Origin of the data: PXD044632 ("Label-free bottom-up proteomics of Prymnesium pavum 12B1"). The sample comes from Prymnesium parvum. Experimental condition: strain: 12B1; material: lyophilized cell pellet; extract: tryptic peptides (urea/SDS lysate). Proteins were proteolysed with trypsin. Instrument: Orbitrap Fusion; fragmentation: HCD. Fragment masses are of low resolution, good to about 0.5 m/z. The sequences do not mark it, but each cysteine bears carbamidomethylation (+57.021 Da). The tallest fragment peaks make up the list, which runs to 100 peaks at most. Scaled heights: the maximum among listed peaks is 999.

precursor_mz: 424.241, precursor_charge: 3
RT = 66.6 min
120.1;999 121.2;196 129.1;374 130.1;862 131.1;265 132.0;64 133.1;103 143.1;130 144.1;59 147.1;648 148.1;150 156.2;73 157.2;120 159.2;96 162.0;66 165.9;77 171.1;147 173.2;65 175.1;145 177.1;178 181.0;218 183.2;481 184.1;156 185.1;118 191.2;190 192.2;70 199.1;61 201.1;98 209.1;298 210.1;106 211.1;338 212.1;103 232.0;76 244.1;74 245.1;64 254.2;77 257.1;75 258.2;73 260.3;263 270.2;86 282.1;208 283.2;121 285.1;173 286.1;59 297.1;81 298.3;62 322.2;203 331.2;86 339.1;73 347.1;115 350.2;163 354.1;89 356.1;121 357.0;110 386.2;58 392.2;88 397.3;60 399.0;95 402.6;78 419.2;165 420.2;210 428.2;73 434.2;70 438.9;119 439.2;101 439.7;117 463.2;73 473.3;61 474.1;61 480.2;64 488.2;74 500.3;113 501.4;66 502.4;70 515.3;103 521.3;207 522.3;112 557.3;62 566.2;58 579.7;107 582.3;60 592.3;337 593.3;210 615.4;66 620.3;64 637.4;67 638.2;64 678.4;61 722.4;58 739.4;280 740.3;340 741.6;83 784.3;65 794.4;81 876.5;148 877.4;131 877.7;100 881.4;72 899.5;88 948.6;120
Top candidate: LPLAHFASSSLK (firm, 99%)
Matched intensity: 39% | Protein match: EF-hand domain-containing protein (AB1Y20_005069, A0AB34J298) | Taxon: Prymnesium parvum | Precursor neutral mass: 1269.701 Da | Stretches of unproven order: L1-P2, L3-A4
Identified fragments: {"immonium F": 120.1, "y1-18": 129.1, "y1-17": 130.1, "y1": 147.1, "a2": 183.2, "b2": 211.1, "y2": 260.3, "y6^2": 297.1, "b6-18^2": 331.2, "y3": 347.1, "b8^2": 419.2, "y4": 434.2, "y8^2": 438.9, "y5": 521.3, "y6": 592.3, "y7": 739.4, "y8": 876.5}